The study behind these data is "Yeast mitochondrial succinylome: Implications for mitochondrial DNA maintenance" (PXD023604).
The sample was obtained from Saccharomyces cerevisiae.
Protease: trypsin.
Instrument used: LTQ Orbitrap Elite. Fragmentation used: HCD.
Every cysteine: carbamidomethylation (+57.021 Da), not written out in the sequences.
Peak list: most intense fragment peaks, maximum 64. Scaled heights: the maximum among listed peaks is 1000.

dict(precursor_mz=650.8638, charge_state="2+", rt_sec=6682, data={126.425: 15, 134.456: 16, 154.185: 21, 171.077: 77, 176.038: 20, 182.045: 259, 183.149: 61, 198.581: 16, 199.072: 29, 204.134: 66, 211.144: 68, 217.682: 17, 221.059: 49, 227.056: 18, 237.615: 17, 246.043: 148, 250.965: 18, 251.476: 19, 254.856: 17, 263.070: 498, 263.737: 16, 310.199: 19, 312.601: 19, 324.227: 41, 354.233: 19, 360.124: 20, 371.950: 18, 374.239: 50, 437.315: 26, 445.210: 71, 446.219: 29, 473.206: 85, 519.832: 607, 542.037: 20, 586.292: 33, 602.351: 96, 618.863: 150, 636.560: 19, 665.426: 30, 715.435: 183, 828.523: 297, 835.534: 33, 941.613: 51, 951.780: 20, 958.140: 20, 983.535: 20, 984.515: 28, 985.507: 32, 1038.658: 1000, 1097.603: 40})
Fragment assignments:
y2 +GK: 204.134
y4 +AV: 374.239
y5 +K(succ): 602.351
y6 +I: 715.435
y7 +L: 828.523
y8 +I: 941.613
y9 +P: 1038.658
y9^2: 519.832
b2 +DM(ox): 263.070
b3 +P: 360.124
b4 +I: 473.206
b5 +L: 586.292
b9: 1097.603
b2-64: 199.072
a4: 445.210
parent-64^2: 618.863
PI-28 internal: 183.149
PI internal: 211.144
PIL internal: 324.227
PILI internal: 437.315
PILIK(succ) internal: 665.426
Top candidate: DM(ox)PILIK(succ)AVGK (0.99)
Modifications: oxidation on M2 and succinylation on K7
Chemical formula: C58H101N13O18S
Error: +1.7 ppm
Matched intensity: 77%
Cleavages seen: 7 of 10
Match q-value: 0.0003
Protein's organism: Saccharomyces cerevisiae
Precursor neutral mass: 1299.713 Da